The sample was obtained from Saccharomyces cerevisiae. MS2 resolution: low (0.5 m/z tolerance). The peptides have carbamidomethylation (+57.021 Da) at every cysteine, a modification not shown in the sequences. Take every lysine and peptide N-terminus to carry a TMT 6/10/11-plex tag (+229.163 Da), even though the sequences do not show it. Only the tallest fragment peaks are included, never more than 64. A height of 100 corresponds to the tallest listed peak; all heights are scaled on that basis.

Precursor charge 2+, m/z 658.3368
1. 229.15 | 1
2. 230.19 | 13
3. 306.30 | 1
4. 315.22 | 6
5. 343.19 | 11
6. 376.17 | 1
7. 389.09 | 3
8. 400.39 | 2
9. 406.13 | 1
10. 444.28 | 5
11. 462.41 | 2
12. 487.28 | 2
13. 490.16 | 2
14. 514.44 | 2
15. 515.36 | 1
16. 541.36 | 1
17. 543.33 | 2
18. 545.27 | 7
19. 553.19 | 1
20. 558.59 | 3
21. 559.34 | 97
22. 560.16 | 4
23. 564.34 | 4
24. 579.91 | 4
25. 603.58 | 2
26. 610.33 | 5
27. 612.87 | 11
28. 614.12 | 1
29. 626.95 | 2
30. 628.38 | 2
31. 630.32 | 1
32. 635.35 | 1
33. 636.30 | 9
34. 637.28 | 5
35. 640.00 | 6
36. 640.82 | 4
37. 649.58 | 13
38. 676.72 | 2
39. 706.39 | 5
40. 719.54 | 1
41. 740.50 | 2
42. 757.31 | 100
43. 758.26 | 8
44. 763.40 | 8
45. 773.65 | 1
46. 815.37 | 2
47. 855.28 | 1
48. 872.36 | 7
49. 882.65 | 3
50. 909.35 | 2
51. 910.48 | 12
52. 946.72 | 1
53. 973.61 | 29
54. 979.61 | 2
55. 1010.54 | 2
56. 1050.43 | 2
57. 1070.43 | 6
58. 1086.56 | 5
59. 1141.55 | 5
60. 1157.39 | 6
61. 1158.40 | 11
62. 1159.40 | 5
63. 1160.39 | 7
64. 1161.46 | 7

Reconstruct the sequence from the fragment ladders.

The precursor sits at m/z 658.3368 with charge 2+, so the neutral mass is 1314.659 Da.

y fragments, read from the C-terminus, starting with one water and one proton (19.018):
y? 406.13: +387.11 = a gap, not read here
y? 610.33: +204.20 = maybe F + G, or G + M(+15.99); order not shown
y? 757.31: +146.98 = F
y? 872.36: +115.05 = D
y? 973.61: +101.25 = T
End of the y ladder to MH+: 342.06 = L/I with the terminal +229.16

b ions read from the N-terminal end; the starting point is a proton (1.007):
b1 343.19: +342.18 = L/I with the terminal +229.16
b2 444.28: +101.09 = T
b3 559.34: +115.06 = D
b4 706.39: +147.05 = F
b5 763.40: +57.01 = G
b6 910.48: +147.08 = F
b7 1070.43: +159.95 = C(+57.02)
b8 1141.55: +71.12 = A
From the last b ion to the whole peptide (MH+ - H2O): 156.11 = R

With a calculated mass of 1314.659 Da, ITDFGFCAR is the matched peptide. Telling L from I takes more than these masses.

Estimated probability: 99%
Annotation: 406.13 is y3, 610.33 is y5, 757.31 is y6, 872.36 is y7, 973.61 is y8, 343.19 is b1, 444.28 is b2, 559.34 is b3, 706.39 is b4, 763.40 is b5, 910.48 is b6, 1070.43 is b7, 1141.55 is b8, 389.09 is y3-17, 315.22 is a1, 649.58 is prec-18^2, 560.16 is b3 iso1, 758.26 is y6 iso1